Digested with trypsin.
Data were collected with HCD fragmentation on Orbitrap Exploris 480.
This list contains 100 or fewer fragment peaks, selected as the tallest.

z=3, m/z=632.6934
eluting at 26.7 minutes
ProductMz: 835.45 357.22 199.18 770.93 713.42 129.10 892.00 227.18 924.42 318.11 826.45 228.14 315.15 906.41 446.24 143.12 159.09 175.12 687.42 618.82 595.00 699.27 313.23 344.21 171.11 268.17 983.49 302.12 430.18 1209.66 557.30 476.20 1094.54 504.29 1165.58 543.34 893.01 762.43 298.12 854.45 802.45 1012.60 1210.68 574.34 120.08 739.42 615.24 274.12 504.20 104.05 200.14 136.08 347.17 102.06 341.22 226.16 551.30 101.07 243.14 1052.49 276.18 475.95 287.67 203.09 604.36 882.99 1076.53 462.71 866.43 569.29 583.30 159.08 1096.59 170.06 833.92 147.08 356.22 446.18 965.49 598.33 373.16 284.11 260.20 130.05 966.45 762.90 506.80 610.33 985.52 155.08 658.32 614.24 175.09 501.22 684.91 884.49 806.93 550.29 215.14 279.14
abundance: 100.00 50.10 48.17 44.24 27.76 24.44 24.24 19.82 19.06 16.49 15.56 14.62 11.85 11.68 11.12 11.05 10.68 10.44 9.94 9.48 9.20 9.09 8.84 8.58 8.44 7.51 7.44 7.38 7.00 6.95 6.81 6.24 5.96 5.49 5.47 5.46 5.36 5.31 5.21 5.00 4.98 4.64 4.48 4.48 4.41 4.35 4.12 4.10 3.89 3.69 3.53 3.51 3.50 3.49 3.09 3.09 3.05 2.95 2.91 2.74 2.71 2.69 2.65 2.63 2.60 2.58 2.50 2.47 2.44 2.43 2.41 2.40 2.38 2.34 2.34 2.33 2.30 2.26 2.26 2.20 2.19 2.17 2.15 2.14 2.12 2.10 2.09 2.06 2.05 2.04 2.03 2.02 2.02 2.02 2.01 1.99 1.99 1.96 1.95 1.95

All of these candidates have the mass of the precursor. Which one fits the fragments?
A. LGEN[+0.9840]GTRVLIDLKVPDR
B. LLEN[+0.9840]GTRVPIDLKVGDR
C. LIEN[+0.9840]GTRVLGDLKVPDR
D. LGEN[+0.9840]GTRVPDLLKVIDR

Best fit: B
Matched b and y ions: 3 for A, 18 for B, 10 for C and 3 for D.

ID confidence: 99%
Fragment assignments:
175.12,y1+
347.17,y3+
446.24,y4+
574.34,y5+
287.67,y5++
687.42,y6+
344.21,y6++
802.45,y7+
1012.60,y9+
506.80,y9++
684.91,y12++
713.42,y13++
770.93,y14++
835.45,y15++
892.00,y16++
595.00,y16+++
227.18,b2+
356.22,b3+
884.49,b8+
1209.66,b11+
557.30,y5-NH3+
762.43,y14-NH3++
826.45,y15-H2O++
882.99,y16-H2O++
199.18,a2+
159.08,int. GT
215.14,int. LE-CO
243.14,int. LE
357.22,int. DLK
102.06,imm. E